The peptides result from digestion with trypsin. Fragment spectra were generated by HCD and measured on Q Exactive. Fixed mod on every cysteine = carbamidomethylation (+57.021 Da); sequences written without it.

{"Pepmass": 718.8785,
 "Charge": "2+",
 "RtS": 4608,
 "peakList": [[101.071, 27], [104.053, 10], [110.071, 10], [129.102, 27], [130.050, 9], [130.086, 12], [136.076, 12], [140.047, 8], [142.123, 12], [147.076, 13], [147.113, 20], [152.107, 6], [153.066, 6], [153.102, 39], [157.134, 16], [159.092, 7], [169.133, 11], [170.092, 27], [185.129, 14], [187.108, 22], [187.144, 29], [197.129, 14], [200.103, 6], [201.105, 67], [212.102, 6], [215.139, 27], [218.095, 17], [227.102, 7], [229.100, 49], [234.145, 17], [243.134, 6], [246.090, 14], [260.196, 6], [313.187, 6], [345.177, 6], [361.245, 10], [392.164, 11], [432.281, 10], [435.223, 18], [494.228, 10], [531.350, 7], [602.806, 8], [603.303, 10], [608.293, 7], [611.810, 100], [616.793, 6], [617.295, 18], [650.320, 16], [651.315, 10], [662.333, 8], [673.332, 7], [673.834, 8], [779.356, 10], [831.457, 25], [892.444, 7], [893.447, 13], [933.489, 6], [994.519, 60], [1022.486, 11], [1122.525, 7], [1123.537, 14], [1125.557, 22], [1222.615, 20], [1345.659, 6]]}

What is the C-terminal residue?
K = lysine.

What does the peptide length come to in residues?
Its length is 13 residues.

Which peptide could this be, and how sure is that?
LTPMYNGEVATLK
Chance of being right: 0.99

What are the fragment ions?
104.053 [M immonium], 129.102 [y1-H2O], 130.086 [y1-NH3], 136.076 [Y immonium], 147.113 [y1], 187.144 [a2], 197.129 [b2-H2O], 215.139 [b2], 260.196 [y2], 361.245 [y3], 392.164 [int(PMY)], 432.281 [y4], 531.350 [y5], 602.806 [y11-H2O++], 603.303 [y11-H2O++ isotope], 611.810 [y11++], 662.333 [y12++], 831.457 [y8], 994.519 [y9], 1125.557 [y10], 1222.615 [y11]

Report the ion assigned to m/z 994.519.
mz=994.519; ion=y9; description=the last 9 residues (YNGEVATLK), charge 1+

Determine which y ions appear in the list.
y1, y2, y3, y4, y5, y8, y9, y10, y11 and y12.